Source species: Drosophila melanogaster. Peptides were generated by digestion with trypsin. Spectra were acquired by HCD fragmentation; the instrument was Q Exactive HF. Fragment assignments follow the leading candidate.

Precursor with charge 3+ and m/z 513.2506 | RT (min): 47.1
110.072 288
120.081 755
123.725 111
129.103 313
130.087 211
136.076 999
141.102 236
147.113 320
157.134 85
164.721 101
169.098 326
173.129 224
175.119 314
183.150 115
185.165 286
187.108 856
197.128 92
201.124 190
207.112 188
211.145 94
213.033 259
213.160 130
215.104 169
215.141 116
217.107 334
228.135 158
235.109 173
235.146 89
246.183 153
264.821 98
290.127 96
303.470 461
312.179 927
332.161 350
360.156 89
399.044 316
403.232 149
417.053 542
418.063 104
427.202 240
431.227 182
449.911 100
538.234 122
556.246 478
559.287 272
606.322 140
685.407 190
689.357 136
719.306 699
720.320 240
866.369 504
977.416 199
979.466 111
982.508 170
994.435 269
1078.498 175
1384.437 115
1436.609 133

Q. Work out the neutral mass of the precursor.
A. 1536.730 Da [(m/z − 1.00728) × 3].

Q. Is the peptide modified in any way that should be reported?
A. No, nothing to report.

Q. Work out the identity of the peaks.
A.
136.076  imm(Y)
312.179  y2
120.081  imm(F)
719.306  y5
866.369  y6
556.246  y4
332.161  internal PAY
169.098  internal PA
175.119  y1
110.072  imm(H)
559.287  internal PAYVQ
994.435  y7
427.202  y3
141.102  internal PA-CO
977.416  y7-NH3
207.112  internal AY-CO
431.227  internal PAYV
235.109  internal AY
982.508  b8
228.135  internal VQ
538.234  y4-H2O
183.150  a2
211.145  b2
360.156  y5(2+)

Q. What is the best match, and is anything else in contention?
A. LPAYVQFYEDHR, near certain

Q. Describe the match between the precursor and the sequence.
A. The calculated m/z comes out at 513.2527, for an error of -4.0 ppm.

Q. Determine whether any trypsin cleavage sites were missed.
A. Missed cleavages: none.

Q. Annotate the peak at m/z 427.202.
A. At m/z 427.202 the ion is y3, which denotes the last 3 residues (DHR), charge 1+.

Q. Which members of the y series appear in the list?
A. y1, y2, y3, y4, y5, y6 and y7.